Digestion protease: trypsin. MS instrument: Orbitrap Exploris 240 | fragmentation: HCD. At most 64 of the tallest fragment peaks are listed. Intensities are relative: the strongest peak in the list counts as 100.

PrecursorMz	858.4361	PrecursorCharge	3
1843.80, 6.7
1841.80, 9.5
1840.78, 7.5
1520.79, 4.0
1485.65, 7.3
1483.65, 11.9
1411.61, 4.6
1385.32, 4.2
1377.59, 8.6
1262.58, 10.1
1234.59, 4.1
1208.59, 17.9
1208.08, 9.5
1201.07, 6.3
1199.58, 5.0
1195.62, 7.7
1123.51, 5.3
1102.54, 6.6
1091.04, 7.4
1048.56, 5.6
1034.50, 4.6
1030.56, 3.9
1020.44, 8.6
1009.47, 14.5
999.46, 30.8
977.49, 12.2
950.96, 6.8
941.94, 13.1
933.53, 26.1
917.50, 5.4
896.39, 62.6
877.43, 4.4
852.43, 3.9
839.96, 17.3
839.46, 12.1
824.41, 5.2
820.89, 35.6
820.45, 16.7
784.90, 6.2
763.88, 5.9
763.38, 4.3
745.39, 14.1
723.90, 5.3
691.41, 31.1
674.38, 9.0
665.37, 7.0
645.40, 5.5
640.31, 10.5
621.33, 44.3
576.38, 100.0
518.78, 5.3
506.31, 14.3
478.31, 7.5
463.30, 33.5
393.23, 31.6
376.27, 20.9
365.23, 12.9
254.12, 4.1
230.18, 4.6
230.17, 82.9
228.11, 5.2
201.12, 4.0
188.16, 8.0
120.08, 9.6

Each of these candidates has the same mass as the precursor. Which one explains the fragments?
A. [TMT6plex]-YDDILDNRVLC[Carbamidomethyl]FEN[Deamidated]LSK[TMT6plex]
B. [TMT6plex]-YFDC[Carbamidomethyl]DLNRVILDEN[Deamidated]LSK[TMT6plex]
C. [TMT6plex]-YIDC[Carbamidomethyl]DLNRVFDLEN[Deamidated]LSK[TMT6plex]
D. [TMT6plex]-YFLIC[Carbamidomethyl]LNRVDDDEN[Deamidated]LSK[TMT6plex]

Candidate C.

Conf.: 99%
Peak annotations: 376.27 y1+; 463.30 y2+; 576.38 y3+; 691.41 y4+; 820.45 y5+; 933.53 y6+; 1048.56 y7+; 1195.62 y8+; 839.46 y12++; 1034.50 y15++; 1091.04 y16++; 393.23 b1+; 506.31 b2+; 621.33 b3+; 896.39 b5+; 1009.47 b6+; 1123.51 b7+; 640.31 b8++; 763.38 b10++; 820.89 b11++; 877.43 b12++; 941.94 b13++; 999.46 b14++; 674.38 y4-NH3+; 1262.58 b8-NH3+; 365.23 a1+; 478.31 a2+; 852.43 prec-H2O+++; 201.12 int. LS; 120.08 imm. F; 230.17 cleaved tag; 763.88 b10++ iso1; 839.96 y12++ iso1